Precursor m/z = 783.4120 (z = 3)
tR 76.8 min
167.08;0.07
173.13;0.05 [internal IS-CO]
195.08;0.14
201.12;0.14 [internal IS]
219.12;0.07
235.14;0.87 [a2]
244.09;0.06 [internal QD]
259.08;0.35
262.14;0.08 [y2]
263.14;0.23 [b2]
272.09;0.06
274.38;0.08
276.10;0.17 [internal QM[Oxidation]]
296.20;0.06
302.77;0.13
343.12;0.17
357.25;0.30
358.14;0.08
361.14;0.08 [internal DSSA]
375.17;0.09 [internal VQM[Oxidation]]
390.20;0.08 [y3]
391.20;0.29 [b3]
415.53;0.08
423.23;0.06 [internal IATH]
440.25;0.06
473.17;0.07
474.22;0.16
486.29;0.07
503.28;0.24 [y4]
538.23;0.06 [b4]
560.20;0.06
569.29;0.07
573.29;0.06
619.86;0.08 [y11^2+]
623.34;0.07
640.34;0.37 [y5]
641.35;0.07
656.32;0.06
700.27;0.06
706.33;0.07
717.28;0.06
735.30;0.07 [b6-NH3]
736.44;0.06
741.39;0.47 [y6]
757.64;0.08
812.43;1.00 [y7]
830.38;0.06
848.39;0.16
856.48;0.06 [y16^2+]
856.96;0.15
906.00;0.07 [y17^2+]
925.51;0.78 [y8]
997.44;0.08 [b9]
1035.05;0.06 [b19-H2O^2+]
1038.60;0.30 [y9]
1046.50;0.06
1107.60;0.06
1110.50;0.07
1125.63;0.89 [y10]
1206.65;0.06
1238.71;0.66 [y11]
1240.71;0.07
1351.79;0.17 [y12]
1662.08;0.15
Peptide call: YVQM[Oxidation]VDSSAIISLIATHLQDK
Confidence: confident, 99%
Modified residues: oxidation on M4
Formula: C103H170N26O34S
Theoretical neutral mass: 2347.2093 Da
Explained intensity: 68%
Bond coverage: 15 of 20
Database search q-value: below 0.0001
From protein: Su(P) protein (mPges2, O77287)
Measured neutral mass: 2347.214 Da

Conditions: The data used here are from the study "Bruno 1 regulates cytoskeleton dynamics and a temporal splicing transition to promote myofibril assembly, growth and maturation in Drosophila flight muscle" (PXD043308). Derived from Drosophila melanogaster. Experimental condition: material: flight muscle. The protein sample was treated with trypsin for digestion. Note that the data were acquired on Q Exactive HF with HCD fragmentation.